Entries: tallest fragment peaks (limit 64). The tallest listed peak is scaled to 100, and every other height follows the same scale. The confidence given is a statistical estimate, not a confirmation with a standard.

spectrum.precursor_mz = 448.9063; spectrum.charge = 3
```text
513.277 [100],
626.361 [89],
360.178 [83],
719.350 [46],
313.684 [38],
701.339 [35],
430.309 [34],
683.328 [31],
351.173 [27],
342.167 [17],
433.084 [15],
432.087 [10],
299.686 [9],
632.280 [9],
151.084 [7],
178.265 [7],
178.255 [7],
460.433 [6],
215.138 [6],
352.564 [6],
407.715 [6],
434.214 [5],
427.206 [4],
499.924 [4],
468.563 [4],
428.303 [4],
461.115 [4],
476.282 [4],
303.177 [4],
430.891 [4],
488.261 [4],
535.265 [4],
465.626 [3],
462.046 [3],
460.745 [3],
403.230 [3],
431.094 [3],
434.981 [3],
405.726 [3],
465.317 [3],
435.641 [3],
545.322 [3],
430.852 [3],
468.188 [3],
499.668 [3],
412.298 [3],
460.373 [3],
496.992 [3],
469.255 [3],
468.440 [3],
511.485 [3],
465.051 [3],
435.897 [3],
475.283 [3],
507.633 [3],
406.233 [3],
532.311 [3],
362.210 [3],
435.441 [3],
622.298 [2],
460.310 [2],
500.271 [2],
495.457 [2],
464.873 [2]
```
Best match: RINELPSTMQR (0.99)
Chemical formula: C55H97N19O18S
Calculated monoisotopic mass: 1343.6980 Da
Explained intensity: 61%
Taxon: Homo sapiens
Order not shown by the fragments: R1-E4, Q10-R11
Peak annotations: 303.177 y(2) | 313.684 b(5)++ | 351.173 y(6)-H2O++ | 360.178 y(6)++ | 362.210 b(6)++ | 405.726 b(7)++ | 407.715 y(7)-H2O++ | 434.214 y(3) | 513.277 b(4) | 535.265 y(4) | 622.298 y(5) | 626.361 b(5) | 701.339 y(6)-H2O | 719.350 y(6)

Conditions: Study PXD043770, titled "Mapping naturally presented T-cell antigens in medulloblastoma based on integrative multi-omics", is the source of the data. The sample derives from Homo sapiens. The analysis was done without digesting the sample with a protease. Recorded with CID fragmentation (instrument: Orbitrap Fusion Lumos).